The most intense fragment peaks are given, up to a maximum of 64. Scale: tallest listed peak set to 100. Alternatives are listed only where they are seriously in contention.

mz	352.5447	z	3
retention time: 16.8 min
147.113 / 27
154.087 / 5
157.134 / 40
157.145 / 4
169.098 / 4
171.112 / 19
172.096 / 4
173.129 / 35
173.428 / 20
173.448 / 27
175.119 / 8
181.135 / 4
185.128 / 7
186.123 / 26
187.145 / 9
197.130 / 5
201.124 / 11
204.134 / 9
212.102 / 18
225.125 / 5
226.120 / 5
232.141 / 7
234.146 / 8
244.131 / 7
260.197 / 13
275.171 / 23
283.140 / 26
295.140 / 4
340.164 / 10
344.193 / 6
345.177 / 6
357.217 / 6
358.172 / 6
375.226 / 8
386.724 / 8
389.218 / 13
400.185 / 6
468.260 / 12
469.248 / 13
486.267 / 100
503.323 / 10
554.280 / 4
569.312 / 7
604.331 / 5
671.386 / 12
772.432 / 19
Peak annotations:
- 147.113: y(1)
- 204.134: y(2)
- 275.171: y(3)
- 389.218: y(4)
- 486.267: y(5)
- 671.386: y(7)
- 772.432: y(8)
- 386.724: y(8)(2+)
- 171.112: b(2)
- 186.123: y(2)-H2O
- 469.248: y(5)-NH3
- 283.140: internal-PNA
- 340.164: internal-PNAG
Proposed sequence: VAITGKPNAGK (99%)
Molecular formula: C46H82N14O14
Calculated monoisotopic mass: 1054.6135 Da
Mass error: -1.2 ppm
Bonds covered: 8 of 10
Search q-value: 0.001
Source protein: GTPase Der (der, Q182W6)
Location: 181-191
Measured neutral mass: 1054.612 Da
Residues the ladder does not order: V1-A2, G5-K6

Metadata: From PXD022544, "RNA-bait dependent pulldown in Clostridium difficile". Source species: Clostridioides difficile 630. RNA-binding proteins of Clostridium difficile strain 630 were captured from cell lysate with biotinylated bait RNAs on streptavidin beads and identified by mass spectrometry. Sample conditions: strain: 630; material: cell lysate; extract: RNA-bait pull-down eluate (streptavidin beads). The protease here was trypsin. Peptides were fragmented with HCD and the spectra were recorded on Orbitrap Fusion.